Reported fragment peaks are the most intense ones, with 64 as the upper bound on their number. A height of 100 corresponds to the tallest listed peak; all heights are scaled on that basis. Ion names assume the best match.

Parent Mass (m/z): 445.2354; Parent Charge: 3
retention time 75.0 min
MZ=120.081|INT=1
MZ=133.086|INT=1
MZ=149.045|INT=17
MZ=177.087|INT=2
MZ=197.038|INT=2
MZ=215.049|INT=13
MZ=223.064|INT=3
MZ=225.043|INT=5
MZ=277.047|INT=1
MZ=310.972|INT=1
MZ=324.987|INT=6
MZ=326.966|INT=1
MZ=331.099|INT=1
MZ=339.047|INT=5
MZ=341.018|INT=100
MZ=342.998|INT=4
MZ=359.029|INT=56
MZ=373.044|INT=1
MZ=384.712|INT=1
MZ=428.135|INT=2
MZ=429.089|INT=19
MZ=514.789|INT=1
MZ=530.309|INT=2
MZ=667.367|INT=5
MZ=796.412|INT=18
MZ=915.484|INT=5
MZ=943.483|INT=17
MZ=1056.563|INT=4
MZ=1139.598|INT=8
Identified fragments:
796.41	b6
943.48	b7
1139.60	b9-H2O
667.37	b5
915.48	a7
1056.56	b8
530.31	b4
177.09	y2
120.08	Imm-F
Best match: RPYLHEFLTSA
Match confidence: 0.99
Modifications: none | Calculated mass: 1332.6826 Da | Mass error: +1.3 ppm | Intensity explained: 21% | Protein: Ubiquitin-like domain-containing CTD phosphatase 1 (UBLCP1, Q8WVY7) | Position in protein: 163-173 | Organism: Homo sapiens | Measured neutral mass: 1332.684 Da

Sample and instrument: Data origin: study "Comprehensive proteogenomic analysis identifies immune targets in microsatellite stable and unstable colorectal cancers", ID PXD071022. Taxonomy: Homo sapiens. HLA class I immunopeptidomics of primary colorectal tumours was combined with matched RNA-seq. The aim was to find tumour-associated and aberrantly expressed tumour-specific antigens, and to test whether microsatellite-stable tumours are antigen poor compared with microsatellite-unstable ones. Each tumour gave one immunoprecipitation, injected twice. Experimental condition: material: primary tumor tissue (colon); clinical group: colorectal adenocarcinoma; extract: HLA class I peptides (W6/32 immunoprecipitation). The peptides were analyzed without enzymatic digestion. Measurements were performed with Orbitrap Ascend as the instrument.